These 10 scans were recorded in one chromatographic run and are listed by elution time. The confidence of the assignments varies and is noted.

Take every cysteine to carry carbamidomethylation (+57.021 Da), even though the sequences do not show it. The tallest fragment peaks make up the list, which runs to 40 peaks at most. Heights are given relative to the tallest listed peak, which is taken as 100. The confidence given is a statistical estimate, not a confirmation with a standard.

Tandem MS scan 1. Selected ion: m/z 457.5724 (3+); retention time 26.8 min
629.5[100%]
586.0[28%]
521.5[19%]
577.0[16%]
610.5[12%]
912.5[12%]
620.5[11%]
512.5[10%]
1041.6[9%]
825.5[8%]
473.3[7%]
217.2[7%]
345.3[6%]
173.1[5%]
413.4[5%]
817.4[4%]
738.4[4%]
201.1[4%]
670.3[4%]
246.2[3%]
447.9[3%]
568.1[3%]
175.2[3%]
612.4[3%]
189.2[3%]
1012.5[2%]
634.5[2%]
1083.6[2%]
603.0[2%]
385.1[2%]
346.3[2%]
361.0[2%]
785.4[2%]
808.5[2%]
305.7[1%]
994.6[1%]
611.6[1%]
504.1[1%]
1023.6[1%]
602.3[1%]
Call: ISEESSQHKVAR, probability 0.99
Annotation: 175.2 [y1], 201.1 [b2], 246.2 [y2], 345.3 [y3], 413.4 [y7++], 447.9 [y8-H2O++], 473.3 [y4], 512.5 [y9-H2O++], 521.5 [y9++], 577.0 [y10-H2O++], 586.0 [y10++], 610.5 [y5], 611.6 [y5 M+1], 620.5 [y11-H2O++], 629.5 [y11++], 738.4 [y6], 825.5 [y7], 912.5 [y8], 1041.6 [y9]

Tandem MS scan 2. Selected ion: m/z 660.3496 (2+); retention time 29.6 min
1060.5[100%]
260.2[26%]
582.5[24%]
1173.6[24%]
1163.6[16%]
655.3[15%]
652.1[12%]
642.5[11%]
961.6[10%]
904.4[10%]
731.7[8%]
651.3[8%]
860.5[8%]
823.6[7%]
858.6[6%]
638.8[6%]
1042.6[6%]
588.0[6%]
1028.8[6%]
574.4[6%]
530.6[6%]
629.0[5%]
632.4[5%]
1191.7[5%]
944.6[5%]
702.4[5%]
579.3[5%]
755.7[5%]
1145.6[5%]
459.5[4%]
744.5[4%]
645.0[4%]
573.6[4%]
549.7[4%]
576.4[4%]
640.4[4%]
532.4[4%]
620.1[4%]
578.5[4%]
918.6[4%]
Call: GVTTTQRGGSDLK, probability 0.99
Annotation: 260.2 [y2], 576.4 [y6], 582.5 [y11++], 744.5 [b7], 860.5 [y8], 961.6 [y9], 1042.6 [b11-H2O], 1060.5 [b11], 1163.6 [y11], 1173.6 [b12]

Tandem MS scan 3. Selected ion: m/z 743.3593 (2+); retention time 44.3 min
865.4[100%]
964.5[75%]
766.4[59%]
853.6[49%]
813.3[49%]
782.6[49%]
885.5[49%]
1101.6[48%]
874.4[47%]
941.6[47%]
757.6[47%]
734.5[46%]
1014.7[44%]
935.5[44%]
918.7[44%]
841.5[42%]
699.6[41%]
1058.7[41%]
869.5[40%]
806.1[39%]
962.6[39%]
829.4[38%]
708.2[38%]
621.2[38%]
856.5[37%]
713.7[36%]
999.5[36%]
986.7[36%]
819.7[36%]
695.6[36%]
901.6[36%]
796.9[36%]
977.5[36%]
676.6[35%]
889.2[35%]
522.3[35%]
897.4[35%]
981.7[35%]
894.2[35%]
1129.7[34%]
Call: GLDVHVVADACSSR, probability 0.90
Annotation: 522.3 [b5], 621.2 [b6], 734.5 [precursor-H2O++], 766.4 [y7], 865.4 [y8], 964.5 [y9], 977.5 [b10], 1101.6 [y10]

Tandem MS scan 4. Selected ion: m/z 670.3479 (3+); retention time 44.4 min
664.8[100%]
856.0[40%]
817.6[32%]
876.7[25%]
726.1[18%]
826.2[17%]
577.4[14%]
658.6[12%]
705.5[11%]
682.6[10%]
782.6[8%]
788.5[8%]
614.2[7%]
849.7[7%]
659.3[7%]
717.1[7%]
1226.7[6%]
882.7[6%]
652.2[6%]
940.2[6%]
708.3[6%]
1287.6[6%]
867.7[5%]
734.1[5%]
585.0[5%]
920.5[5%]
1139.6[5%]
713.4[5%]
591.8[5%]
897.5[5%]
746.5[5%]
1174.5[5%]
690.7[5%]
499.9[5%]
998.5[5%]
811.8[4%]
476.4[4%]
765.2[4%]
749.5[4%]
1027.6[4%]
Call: QETSISHSSSFLKTTSIR, probability 0.99
Annotation: 476.4 [y4], 577.4 [y5], 614.2 [y11++], 664.8 [precursor-H2O+++], 682.6 [y12++], 705.5 [y6], 726.1 [y13++], 782.6 [y14++], 826.2 [y15++], 876.7 [y16++], 1139.6 [y10], 1174.5 [b11-NH3], 1226.7 [y11]

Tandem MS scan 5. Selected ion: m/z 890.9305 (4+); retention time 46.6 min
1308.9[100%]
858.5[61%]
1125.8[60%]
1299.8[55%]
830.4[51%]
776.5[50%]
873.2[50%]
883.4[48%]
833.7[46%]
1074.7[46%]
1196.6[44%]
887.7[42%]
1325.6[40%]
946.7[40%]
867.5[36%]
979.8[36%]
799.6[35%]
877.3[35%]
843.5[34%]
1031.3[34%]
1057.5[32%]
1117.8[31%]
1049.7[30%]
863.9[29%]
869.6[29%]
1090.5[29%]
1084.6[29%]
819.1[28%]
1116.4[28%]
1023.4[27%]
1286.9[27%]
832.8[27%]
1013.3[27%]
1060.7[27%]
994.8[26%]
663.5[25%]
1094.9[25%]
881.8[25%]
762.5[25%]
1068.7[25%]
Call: VLVHPPHDGEDEPELVQKETPPTAPPSSSSSAEP, probability 0.90
Annotation: 663.5 [b12++], 762.5 [b7-H2O], 776.5 [b14++], 832.8 [b15++], 946.7 [b17++], 1125.8 [b20++], 1196.6 [b11], 1308.9 [b24++], 1325.6 [b12]

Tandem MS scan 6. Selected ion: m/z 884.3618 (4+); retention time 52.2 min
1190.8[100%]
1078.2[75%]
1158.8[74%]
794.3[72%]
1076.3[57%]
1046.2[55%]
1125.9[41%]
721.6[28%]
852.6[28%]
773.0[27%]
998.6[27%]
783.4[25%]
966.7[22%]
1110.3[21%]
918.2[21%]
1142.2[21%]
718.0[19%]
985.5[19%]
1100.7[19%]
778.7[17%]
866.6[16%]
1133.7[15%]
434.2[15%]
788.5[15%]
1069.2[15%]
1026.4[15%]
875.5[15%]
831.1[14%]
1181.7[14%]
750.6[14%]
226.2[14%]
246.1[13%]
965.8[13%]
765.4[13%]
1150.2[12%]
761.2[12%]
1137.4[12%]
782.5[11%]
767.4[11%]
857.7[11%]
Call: CLCFSDENEPQCCMM[Oxidation]DNWRPCQPLKSR, probability 0.70; or CLCFSDENEPQCCM[Oxidation]MDNWRPCQPLKSR, probability 0.25
Positional isomers that this scan does not fully resolve.
Annotation for the leading candidate: 246.1 [a2], 434.2 [b3], 721.6 [y11++], 765.4 [b6-H2O], 783.4 [b6], 794.3 [y18+++], 852.6 [y13++], 918.2 [y14++], 985.5 [y8], 1026.4 [b8], 1069.2 [y16-H2O++], 1078.2 [y16++], 1125.9 [y26+++], 1137.4 [b9-H2O], 1142.2 [y17++], 1181.7 [y18-H2O++], 1190.8 [y18++]

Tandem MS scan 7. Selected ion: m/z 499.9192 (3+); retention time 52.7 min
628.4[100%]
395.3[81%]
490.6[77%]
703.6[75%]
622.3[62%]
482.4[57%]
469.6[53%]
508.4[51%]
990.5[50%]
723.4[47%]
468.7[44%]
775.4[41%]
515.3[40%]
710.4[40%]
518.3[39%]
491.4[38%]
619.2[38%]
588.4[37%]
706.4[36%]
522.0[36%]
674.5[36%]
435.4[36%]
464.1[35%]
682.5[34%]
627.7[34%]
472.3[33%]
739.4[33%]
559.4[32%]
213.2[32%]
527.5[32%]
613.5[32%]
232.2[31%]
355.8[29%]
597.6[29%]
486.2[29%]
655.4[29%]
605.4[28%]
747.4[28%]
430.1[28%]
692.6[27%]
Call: DQDRIFTNLYGR, probability 0.99
Annotation: 232.2 [y2], 395.3 [y3], 430.1 [b7-H2O++ or b7-NH3++], 508.4 [y4], 515.3 [b4], 605.4 [y5-NH3], 622.3 [y5], 627.7 [y10++], 723.4 [y6], 775.4 [b6], 990.5 [b8]

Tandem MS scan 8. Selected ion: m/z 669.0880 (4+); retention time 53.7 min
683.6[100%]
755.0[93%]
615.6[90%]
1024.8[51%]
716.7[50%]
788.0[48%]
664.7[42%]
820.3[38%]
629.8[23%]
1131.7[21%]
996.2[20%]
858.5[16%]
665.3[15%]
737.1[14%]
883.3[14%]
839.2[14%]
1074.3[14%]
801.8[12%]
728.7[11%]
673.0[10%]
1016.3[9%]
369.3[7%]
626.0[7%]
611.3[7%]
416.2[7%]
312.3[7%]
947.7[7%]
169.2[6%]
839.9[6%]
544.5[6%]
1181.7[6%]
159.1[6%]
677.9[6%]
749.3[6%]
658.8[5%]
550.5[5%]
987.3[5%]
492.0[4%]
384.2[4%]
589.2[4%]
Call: TGGPVDVGPEYEKNMNEQIAKLQR, probability 0.99
Annotation: 159.1 [b2], 492.0 [y12+++], 544.5 [y4], 550.5 [y9++], 589.2 [y14+++], 615.6 [y5], 673.0 [y11++], 683.6 [b8], 716.7 [y18+++], 728.7 [y6], 737.1 [y12++], 755.0 [y19+++], 788.0 [b15++ or y20+++], 801.8 [y13++], 820.3 [y21+++], 839.2 [y22+++], 858.5 [y23+++], 883.3 [y14++], 947.7 [y15++], 987.3 [y16-H2O++], 996.2 [y16++], 1024.8 [y17++], 1074.3 [y18++], 1131.7 [y19++]

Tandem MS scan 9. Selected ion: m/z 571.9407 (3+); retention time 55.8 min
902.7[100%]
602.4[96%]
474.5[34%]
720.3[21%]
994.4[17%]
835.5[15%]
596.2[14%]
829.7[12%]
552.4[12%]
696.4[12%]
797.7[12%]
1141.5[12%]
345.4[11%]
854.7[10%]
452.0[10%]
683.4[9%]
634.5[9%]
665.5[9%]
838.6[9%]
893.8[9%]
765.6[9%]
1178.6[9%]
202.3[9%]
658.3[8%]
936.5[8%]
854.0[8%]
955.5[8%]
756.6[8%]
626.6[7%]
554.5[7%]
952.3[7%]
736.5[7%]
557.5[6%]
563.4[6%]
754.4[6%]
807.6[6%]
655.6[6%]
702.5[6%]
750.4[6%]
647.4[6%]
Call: GKDQGTYEDFVEGLR, probability 0.90
Annotation: 345.4 [y3], 474.5 [y4 or y8-NH3++], 634.5 [y11-H2O++], 702.5 [y6-H2O], 720.3 [y6], 750.4 [b7], 835.5 [y7], 994.4 [b9], 1141.5 [b10]

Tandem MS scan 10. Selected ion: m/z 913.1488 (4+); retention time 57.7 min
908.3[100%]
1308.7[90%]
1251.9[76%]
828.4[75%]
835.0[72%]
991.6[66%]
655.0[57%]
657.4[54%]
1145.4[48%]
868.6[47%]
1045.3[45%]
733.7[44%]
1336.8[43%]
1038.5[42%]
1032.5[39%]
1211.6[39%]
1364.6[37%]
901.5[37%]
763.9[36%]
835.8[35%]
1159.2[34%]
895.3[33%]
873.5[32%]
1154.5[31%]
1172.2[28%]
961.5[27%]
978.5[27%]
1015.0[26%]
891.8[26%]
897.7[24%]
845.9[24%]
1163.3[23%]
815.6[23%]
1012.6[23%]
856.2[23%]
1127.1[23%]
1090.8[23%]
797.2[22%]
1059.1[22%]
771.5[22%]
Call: SGTVICSCLPGYTGPRCDECAPGYYGNPWQAR, probability 0.90
Annotation: 655.0 [y11++], 657.4 [y5], 771.5 [y6], 828.4 [y7], 835.0 [y14++], 978.5 [b9], 991.6 [y8 or b18++], 1127.1 [b20-H2O++], 1154.5 [y9], 1211.6 [y10], 1308.7 [y11], 1336.8 [y23++]

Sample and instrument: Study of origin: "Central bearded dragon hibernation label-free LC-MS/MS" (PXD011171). Source organism: Pogona vitticeps. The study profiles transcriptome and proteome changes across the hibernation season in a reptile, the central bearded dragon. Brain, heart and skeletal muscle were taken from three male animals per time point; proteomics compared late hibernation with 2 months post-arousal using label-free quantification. Digestion enzyme: trypsin. Source instrument: Orbitrap Fusion Lumos. MS2 resolution: low (0.5 m/z tolerance).